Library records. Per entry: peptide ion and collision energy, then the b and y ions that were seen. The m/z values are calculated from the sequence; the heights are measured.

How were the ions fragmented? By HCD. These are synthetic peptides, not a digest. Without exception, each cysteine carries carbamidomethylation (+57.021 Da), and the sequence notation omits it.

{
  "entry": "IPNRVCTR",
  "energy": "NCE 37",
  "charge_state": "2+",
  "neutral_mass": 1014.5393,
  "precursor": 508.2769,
  "Mz": [175.119, 276.167, 346.187, 403.208, 436.197, 451.735, 481.288, 535.266, 841.435, 902.463],
  "abundance": [61, 9, 8, 6, 22, 100, 11, 41, 9, 5],
  "assignment": ["y1+", "y2+", "y5++", "y6++", "y3+", "y7++", "b4+", "y4+", "b7+", "y7+"]
}

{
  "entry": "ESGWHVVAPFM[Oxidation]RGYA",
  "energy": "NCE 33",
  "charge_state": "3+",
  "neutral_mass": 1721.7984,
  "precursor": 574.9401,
  "Mz": [217.082, 253.118, 299.124, 348.659, 380.676, 429.202, 433.711, 464.721, 466.241, 482.238, 597.242, 613.276, 632.319, 753.869, 760.345, 795.378, 797.385, 817.383, 857.397, 866.416, 928.435, 1027.503, 1126.571],
  "abundance": [3, 3, 1, 2, 2, 100, 1, 7, 9, 1, 15, 33, 4, 2, 44, 11, 3, 1, 63, 14, 14, 9, 4],
  "assignment": ["b2+", "y2+", "b5++", "b6++", "y6++", "y7++", "b8++", "y8++", "y4+", "b9++", "b5+", "y5+", "y11++", "y13++", "y6+", "b7+", "y14++", "b14++", "y7+", "b8+", "y8+", "y9+", "y10+"]
}

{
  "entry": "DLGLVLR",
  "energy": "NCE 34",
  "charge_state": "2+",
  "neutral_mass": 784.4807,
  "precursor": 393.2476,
  "Mz": [175.119, 229.118, 250.681, 286.140, 288.203, 335.734, 387.271, 399.224, 498.292, 500.355, 557.377, 670.461],
  "abundance": [15, 9, 1, 7, 7, 1, 18, 1, 1, 9, 100, 2],
  "assignment": ["y1+", "b2+", "y4++", "b3+", "y2+", "y6++", "y3+", "b4+", "b5+", "y4+", "y5+", "y6+"]
}